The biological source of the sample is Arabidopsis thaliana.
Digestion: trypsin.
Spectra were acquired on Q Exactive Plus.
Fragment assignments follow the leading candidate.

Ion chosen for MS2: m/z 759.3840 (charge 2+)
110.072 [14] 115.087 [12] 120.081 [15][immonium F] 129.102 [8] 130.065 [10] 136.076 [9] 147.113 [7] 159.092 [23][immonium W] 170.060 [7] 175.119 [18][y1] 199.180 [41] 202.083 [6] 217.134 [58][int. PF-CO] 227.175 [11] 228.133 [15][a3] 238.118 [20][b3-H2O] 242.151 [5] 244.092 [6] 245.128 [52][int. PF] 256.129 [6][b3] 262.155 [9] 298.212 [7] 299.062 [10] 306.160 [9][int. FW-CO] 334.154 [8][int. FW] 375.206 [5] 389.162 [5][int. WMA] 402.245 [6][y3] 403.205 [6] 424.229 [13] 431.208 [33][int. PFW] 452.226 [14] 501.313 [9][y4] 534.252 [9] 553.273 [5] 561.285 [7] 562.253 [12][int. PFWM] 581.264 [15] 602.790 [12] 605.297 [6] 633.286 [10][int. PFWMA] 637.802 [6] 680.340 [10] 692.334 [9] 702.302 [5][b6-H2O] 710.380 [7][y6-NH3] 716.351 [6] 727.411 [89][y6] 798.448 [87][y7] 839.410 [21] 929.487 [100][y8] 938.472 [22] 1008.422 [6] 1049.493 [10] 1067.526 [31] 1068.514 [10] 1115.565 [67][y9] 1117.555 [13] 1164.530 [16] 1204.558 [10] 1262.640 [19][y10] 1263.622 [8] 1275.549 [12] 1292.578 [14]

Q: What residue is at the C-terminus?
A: Arginine, R.

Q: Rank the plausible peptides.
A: GTPFWMAPEVINR
Confidence: 99%

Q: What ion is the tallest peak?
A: m/z 929.487 is labelled y8, which refers to the last 8 residues (MAPEVINR), charge 1+.

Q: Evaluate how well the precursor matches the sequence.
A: +2.5 ppm, based on a calculated m/z of 759.3821.

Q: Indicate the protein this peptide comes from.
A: Mitogen-activated protein kinase kinase kinase 1 (MEKK1, Q39008), residues 491 to 503; it is shared, with other genes numbering 3.